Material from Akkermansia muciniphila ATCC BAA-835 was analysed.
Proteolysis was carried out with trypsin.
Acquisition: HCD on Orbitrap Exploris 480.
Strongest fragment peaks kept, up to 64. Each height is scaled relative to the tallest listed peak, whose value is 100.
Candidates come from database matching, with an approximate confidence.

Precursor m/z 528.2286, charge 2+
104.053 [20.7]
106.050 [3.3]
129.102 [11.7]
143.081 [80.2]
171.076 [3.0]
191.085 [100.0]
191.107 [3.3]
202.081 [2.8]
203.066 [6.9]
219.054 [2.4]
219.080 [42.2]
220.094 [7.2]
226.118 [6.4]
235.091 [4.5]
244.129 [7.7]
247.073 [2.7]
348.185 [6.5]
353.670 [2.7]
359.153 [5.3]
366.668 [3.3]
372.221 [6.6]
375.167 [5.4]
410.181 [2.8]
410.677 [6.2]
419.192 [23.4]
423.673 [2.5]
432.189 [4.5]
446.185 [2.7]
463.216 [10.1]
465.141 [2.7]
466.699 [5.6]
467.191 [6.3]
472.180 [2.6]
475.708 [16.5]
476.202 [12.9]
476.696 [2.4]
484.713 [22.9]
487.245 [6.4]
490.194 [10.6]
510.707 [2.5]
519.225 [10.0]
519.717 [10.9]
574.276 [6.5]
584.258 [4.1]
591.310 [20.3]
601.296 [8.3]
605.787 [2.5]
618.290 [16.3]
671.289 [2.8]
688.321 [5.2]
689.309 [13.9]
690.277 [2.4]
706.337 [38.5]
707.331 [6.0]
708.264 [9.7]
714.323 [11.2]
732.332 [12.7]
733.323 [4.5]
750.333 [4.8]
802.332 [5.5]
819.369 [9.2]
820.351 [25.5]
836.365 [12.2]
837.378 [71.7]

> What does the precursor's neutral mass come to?
A neutral mass of 1054.443 Da follows from (m/z − 1.00728) × 2.

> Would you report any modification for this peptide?
None to report.

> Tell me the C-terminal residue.
Serine, S.

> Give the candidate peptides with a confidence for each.
SMMDKDKNS
Confidence: 99%

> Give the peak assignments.
a2 (191.085), y7 (837.378), b2 (219.080), y6 (706.337), y7-NH3 (820.351), y7(2+) (419.192), y8(2+) (484.713), imm. M (104.053), y5 (591.310), b8(2+) (475.708), y6-NH3 (689.309), y8-NH3(2+) (476.202), b7 (836.365), prec-NH3(2+) (519.717), internal MDKD (490.194), y4 (463.216), prec-H2O(2+) (519.225), b6 (708.264), y7-H2O (819.369), internal DK (244.129), y2 (220.094), y2-NH3 (203.066), internal KDK (372.221), y3 (348.185), y5-NH3 (574.276), b8-NH3(2+) (467.191), y7-NH3(2+) (410.677), b8-H2O(2+) (466.699), internal MDK (375.167), internal DKD (359.153), y6-H2O (688.321), y1 (106.050), y2-H2O (202.081), y7-H2O(2+) (410.181), internal MD (247.073), b4 (465.141), y6(2+) (353.670), y4-NH3 (446.185)

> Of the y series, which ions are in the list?
y1, y2, y3, y4, y5, y6, y7 and y8.

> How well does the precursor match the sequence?
Calculated m/z: 528.2284; error: +0.3 ppm.

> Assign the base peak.
The ion a2 gives the peak at m/z 191.085; it corresponds to the first 2 residues (SM), charge 1+, minus CO.

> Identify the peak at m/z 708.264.
The annotation at m/z 708.264 is b6, which stands for the first 6 residues (SMMDKD), charge 1+.